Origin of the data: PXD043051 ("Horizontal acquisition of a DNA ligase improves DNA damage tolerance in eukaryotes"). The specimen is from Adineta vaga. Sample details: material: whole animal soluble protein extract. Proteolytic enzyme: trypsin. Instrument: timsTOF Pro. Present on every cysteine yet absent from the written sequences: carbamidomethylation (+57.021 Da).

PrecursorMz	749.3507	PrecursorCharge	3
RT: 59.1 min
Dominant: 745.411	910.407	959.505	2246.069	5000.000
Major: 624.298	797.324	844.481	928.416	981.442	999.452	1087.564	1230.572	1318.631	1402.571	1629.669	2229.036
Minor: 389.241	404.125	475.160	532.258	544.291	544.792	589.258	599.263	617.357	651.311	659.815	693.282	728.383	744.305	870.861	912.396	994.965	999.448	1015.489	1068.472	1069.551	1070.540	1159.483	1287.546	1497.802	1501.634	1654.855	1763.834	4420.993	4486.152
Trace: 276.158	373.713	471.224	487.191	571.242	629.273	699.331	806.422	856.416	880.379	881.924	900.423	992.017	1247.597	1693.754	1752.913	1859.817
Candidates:
#1 EQSFHDAIACQDVQEVLEK | 0.99
Modifications: only the fixed ones; Formula: C95H148N26O35S; Intensity explained: 72%; Measured neutral mass: 2245.030 Da
Peaks accounted for:
- y2, 276.158
- y3, 389.241
- internal CQD, 404.125
- internal QDVQ, 471.224
- internal ACQD, 475.160
- internal SFHD, 487.191
- y9++, 544.291
- y9++ iso1, 544.792
- b10-H2O++, 571.242
- y5, 617.357
- y10++, 624.298
- b5, 629.273
- y11-NH3++, 651.311
- y11++, 659.815
- b12-NH3++, 693.282
- y6-NH3, 728.383
- b6, 744.305
- y6, 745.411
- b7-H2O, 797.324
- y7, 844.481
- b15-H2O++, 870.861
- a8, 900.423
- b8-H2O, 910.407
- b8, 928.416
- y8, 959.505
- b9-H2O, 981.442
- y17++, 994.965
- b9, 999.452
- y9-H2O, 1069.551
- y9-NH3, 1070.540
- y9, 1087.564
- b10, 1159.483
- y10-NH3, 1230.572
- y10, 1247.597
- b11, 1287.546
- y11, 1318.631
- b12, 1402.571
- b13, 1501.634
- b14, 1629.669